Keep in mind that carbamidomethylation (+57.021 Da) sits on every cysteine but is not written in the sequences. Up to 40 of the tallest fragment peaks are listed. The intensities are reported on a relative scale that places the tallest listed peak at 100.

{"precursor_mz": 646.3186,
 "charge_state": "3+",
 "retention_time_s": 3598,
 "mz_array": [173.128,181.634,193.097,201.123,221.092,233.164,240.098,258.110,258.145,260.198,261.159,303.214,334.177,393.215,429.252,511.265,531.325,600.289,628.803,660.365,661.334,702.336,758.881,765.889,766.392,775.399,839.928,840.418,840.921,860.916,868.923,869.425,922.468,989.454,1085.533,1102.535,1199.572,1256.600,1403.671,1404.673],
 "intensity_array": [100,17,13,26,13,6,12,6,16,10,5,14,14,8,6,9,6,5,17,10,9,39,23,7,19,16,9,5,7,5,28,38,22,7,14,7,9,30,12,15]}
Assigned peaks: {"a_2": 173.128, "y_11^2+": 702.336, "y_14^2+ 13C": 869.425, "y_10": 1256.600, "y_14^2+": 868.923, "b_2": 201.123, "y_12^2+": 758.881, "y_7": 922.468, "y_10^2+": 628.803, "b_3": 258.145, "y_6": 775.399, "y_11 13C": 1404.673, "y_2": 303.214, "y_8": 1085.533, "internal LGY": 334.177, "internal GY-CO": 193.097, "internal GY": 221.092, "y_11": 1403.671, "y_5": 660.365, "y_9": 1199.572, "y_13^2+ 13C": 840.921, "internal LF-CO": 233.164, "y_4": 531.325, "y_13^2+": 840.418, "internal LF": 261.159, "y_9^2+": 600.289}
Ranking:
1. SLGYLFGNYFDELDRK	firm, 99%
Formula: C90H129N21O27 | Share of listed intensity explained: 79% | Bond coverage: 12 of 15 | Source protein: Very long-chain fatty acid transport protein (FAT1, P38225) | Position in protein: 32-47 | Precursor neutral mass: 1935.934 Da | Order not shown by the fragments: S1-L2, L13-D14, R15-K16

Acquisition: The biological source of the sample is Saccharomyces cerevisiae. Sample details: strain: BY4741; material: isolated vacuoles; genotype: wild type; time: stationary phase. Proteolytic enzyme: trypsin. Which instrument and fragmentation? Orbitrap Eclipse and HCD.